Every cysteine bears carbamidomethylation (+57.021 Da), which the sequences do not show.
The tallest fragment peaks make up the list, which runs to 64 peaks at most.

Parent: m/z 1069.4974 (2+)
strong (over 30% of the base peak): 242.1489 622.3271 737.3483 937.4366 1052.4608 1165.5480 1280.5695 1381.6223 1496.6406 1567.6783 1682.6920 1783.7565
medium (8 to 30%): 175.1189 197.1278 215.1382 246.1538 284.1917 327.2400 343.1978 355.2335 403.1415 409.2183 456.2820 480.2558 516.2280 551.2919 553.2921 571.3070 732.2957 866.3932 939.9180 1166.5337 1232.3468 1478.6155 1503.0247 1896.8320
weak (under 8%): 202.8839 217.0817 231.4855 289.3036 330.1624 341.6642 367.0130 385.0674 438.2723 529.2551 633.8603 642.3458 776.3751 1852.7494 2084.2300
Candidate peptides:
* AAVLTDADTDLDAEDAAAYAR [0.99]
Modifications: none
Chemical formula: C89H140N24O37
Mass error: -0.4 ppm
Share of listed intensity explained: 86%
Cleavages seen: 18 of 20
Protein match: Heptaprenylglyceryl phosphate synthase (pcrB, A0ABM5LTN7)
Residues: 127-147
Taxon: Bacillus atrophaeus
Ion assignments: y1 = 175.12 | y2 = 246.15 | y3 = 409.22 | y4 = 480.26 | y5 = 551.29 | y6 = 622.33 | y7 = 737.35 | y8 = 866.39 | y9 = 937.44 | y10 = 1052.46 | y11 = 1165.55 | y12 = 1280.57 | y13 = 1381.62 | y14 = 1496.64 | y15 = 1567.68 | y16 = 1682.69 | y17 = 1783.76 | y18 = 1896.83 | b3 = 242.15 | b4 = 355.23 | b5 = 456.28 | b6 = 571.31 | b7 = 642.35 | y14-18 = 1478.62 | y18-18^2 = 939.92 | b5-18 = 438.27 | b6-18 = 553.29 | a4 = 327.24 | int. LT-18 = 197.13 | int. LT = 215.14 | int. TD = 217.08 | int. LTD = 330.16 | int. TDAD = 403.14

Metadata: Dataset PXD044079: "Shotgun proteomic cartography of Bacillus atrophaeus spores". The sample is from Bacillus atrophaeus ATCC 9372. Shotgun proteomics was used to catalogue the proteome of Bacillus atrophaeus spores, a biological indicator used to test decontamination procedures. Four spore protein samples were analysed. Sample conditions: strain: ATCC 9372; material: spores; extract: SDS-PAGE single band, trypsin digest. The enzyme used for digestion was trypsin. Measurements were performed with Q Exactive HF as the instrument.